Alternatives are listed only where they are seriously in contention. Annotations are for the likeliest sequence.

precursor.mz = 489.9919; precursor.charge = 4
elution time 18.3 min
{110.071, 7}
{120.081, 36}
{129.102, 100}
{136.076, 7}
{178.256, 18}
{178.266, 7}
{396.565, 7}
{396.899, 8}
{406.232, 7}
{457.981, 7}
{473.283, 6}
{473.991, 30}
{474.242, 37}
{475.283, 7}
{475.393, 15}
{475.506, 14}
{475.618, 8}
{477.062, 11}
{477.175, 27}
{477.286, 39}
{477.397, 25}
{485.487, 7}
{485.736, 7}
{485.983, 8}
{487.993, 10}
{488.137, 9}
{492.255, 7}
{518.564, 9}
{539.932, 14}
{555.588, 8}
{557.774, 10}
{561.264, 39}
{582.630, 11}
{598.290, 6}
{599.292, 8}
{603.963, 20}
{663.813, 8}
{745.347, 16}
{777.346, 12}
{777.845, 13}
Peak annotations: 110.071 (H immonium), 120.081 (F immonium), 136.076 (Y immonium), 473.991 (parent-CH4SO++++), 474.242 (parent-CH4SO++++ isotope), 485.487 (parent-H2O++++), 485.736 (parent-NH3++++), 485.983 (parent-NH3++++ isotope), 492.255 (y7++), 518.564 (y11+++), 557.774 (y8++), 561.264 (y12+++), 603.963 (b13+++), 745.347 (y11-CH4SO++), 777.346 (y11++), 777.845 (y11++ isotope)
Ranked matches:
1. FKKYEM[Oxidation]MKEHERRE: moderate, 80%
2. FKKYEMM[Oxidation]KEHERRE: very weak, 10%
The site of the modification is ambiguous.
Source protein: Nucleobindin-2 (NUCB2, P80303); Observed mass: 1955.938 Da

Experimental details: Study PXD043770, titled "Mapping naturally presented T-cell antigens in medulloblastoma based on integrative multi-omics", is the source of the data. The specimen is from Homo sapiens. The spectra come from peptides that were not subjected to protease digestion. Fragmentation by HCD; spectra measured on Orbitrap Fusion Lumos.